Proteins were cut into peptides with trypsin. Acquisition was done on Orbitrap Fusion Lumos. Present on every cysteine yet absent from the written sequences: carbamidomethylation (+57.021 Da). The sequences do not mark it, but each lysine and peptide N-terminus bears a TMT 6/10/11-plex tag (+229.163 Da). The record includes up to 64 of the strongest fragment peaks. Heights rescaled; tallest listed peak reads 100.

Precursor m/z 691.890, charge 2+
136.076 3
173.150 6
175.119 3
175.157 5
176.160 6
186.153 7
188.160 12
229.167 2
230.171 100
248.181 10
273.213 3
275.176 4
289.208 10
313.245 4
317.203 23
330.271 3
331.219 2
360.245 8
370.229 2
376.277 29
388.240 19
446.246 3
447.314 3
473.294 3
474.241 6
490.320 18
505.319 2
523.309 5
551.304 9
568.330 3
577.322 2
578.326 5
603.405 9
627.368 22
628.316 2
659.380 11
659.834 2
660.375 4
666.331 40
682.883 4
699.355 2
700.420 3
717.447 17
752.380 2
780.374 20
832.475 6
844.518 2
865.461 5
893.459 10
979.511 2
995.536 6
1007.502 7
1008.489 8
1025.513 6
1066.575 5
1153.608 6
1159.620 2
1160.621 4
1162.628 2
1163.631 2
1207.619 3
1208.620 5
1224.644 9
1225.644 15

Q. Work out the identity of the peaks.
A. {"376.28": "y1 +K", "490.32": "y2 +N", "603.41": "y3 +L", "717.45": "y4 +N", "832.48": "y5 +D", "995.54": "y6 +Y", "1066.58": "y7 +A", "317.20": "b1 +S", "388.24": "b2 +A", "551.30": "b3 +Y", "666.33": "b4 +D", "780.37": "b5 +N", "893.46": "b6 +L", "1007.50": "b7 +N", "473.29": "y2-NH3", "700.42": "y4-NH3", "370.23": "b2-H2O", "289.21": "a1", "360.25": "a2", "523.31": "a3", "752.38": "a5", "865.46": "a6", "979.51": "a7", "682.88": "precursor-H2O²⁺", "136.08": "immonium Y", "230.17": "cleaved tag"}

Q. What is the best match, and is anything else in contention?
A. SAYDNLNK - firm

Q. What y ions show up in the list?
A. y1, y2, y3, y4, y5, y6 and y7.

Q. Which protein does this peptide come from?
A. Mitogen-activated protein kinase 1 (Mapk1, P63085), residues 39 to 46; the same sequence is also encoded elsewhere (other genes: 1).

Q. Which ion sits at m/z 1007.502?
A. Ion: b7. m/z: 1007.502. Corresponds to the first 7 residues (SAYDNLN), charge 1+.